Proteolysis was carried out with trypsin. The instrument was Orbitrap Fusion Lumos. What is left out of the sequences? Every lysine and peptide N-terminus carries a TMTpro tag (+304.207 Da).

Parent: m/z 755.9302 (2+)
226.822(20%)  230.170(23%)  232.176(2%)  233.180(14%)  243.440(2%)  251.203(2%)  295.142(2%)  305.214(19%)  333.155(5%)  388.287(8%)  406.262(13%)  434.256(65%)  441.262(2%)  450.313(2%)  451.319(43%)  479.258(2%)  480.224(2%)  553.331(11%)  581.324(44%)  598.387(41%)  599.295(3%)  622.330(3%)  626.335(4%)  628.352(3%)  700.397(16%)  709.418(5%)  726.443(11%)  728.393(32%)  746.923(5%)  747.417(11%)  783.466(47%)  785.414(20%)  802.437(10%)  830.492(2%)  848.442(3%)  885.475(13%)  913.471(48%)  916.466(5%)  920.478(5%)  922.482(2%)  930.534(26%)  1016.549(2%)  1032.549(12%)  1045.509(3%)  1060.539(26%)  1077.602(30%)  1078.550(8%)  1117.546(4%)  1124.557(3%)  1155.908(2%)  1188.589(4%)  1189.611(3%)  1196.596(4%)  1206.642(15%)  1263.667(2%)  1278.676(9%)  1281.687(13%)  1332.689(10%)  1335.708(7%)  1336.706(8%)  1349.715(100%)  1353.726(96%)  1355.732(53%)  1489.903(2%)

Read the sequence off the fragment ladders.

Precursor record: m/z 755.9302 | charge 2+ | neutral mass 1509.846 Da.

y series, read from the C-terminus, beginning at water plus a proton (19.018):
y1 451.319: +432.301 = K(+304.21)
y2 598.387: +147.068 = F
y3 726.443: +128.056 = Q
y4 783.466: +57.023 = G
y5 930.534: +147.068 = F
y6 1077.602: +147.068 = F
From the last y ion to the whole peptide (MH+): 433.25 = E with the terminal +304.21

b ladder, starting at 1.007 for a proton, read from the N-terminus:
b1 434.256: +433.249 = E with the terminal +304.21
b2 581.324: +147.068 = F
b3 728.393: +147.069 = F
b4 785.414: +57.021 = G
b5 913.471: +128.057 = Q
b6 1060.539: +147.068 = F
Beyond the last b ion, up to the whole peptide (MH+, less water): 432.30 = K(+304.21)

The matching peptide is EFFGQFK; 1509.848 Da is its calculated mass.

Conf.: secure, 99%
Ion assignments: 451.319 -> y1 +K; 598.387 -> y2 +F; 726.443 -> y3 +Q; 783.466 -> y4 +G; 930.534 -> y5 +F; 1077.602 -> y6 +F; 434.256 -> b1 +E; 581.324 -> b2 +F; 728.393 -> b3 +F; 785.414 -> b4 +G; 913.471 -> b5 +Q; 1060.539 -> b6 +F; 709.418 -> y3-NH3; 406.262 -> a1; 553.331 -> a2; 700.397 -> a3; 885.475 -> a5; 1032.549 -> a6; 746.923 -> precursor-H2O++; 747.417 -> precursor-NH3++; 295.142 -> internal-FF; 333.155 -> internal-FGQ; 480.224 -> internal-FFGQ; 305.214 -> cleaved tag